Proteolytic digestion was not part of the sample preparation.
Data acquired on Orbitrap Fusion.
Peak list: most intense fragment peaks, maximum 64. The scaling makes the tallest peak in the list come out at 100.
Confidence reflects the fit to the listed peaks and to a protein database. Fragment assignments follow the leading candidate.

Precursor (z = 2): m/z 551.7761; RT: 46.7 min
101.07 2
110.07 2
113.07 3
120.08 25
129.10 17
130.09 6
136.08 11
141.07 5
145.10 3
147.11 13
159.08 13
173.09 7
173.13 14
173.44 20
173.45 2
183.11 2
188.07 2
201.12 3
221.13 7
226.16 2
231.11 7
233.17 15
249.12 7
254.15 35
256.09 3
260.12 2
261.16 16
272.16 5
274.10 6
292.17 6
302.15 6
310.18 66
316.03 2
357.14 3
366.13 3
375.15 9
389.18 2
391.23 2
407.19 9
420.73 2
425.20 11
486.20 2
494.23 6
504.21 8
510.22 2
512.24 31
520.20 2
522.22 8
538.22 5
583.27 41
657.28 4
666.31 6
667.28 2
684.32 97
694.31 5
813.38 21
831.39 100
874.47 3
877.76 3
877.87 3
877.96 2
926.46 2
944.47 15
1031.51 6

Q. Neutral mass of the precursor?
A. Using (m/z − 1.00728) × 2, the mass is 1101.538 Da.

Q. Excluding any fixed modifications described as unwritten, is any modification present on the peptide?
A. No, there is none to report.

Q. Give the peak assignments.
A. {"y1 +K": 147.11, "y2 +Y": 310.18, "y3 +D": 425.20, "y4 +S": 512.24, "y5 +A": 583.27, "y6 +T": 684.32, "y7 +F": 831.39, "y8 +L": 944.47, "y9 +S": 1031.51, "b2 +AS": 159.08, "b3 +L": 272.16, "y1-H2O": 129.10, "y1-NH3": 130.09, "y2-H2O": 292.17, "y3-H2O": 407.19, "y4-H2O": 494.23, "y6-H2O": 666.31, "y7-H2O": 813.38, "y8-H2O": 926.46, "b2-H2O": 141.07, "b3-H2O": 254.15, "internal TA-CO": 145.10, "internal TA": 173.09, "internal SL-CO": 173.13, "internal SL-H2O": 183.11, "internal SL": 201.12, "internal FT-CO": 221.13, "internal FT-H2O": 231.11, "internal LF-CO": 233.17, "internal FT": 249.12, "internal ASD-H2O": 256.09, "internal TAS": 260.12, "internal LF": 261.16, "internal ASD": 274.10, "internal SDY": 366.13, "internal TASD": 375.15, "imm F": 120.08, "imm Y": 136.08}

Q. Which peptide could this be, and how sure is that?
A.
1) ASLFTASDYK [0.99]

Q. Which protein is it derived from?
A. Mortality factor 4-like protein 2 (MORF4L2, Q15014), residues 268 to 277.